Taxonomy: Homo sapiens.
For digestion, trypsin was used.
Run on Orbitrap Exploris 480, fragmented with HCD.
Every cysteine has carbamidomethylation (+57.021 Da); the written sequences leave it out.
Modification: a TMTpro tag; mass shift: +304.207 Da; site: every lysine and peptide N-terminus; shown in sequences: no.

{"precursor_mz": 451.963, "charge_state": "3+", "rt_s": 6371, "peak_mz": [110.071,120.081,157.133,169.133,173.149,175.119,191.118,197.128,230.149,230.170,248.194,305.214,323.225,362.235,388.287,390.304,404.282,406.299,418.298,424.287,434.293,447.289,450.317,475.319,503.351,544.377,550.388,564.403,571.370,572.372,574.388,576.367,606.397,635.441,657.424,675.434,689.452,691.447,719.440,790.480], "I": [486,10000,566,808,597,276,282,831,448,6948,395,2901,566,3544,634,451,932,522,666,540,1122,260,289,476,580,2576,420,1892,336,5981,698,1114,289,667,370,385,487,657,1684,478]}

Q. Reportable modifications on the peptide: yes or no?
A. No, none to report.

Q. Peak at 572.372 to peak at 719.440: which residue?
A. The separation is 147.068, consistent with phenylalanine (F) at residue mass 147.068.

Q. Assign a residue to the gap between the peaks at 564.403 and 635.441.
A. The observed gap, 71.038, agrees with the residue mass of alanine (A), 71.037.

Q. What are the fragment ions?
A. 120.081: imm(F), 572.372: b3, 362.235: b1, 305.214: tag ion, 544.377: a3, 564.403: y2, 719.440: b4, 434.293: y1-NH3, 635.441: y3, 691.447: a4, 790.480: b5

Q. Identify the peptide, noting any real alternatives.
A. GPIFALK [90%]

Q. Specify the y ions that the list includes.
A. y2 and y3.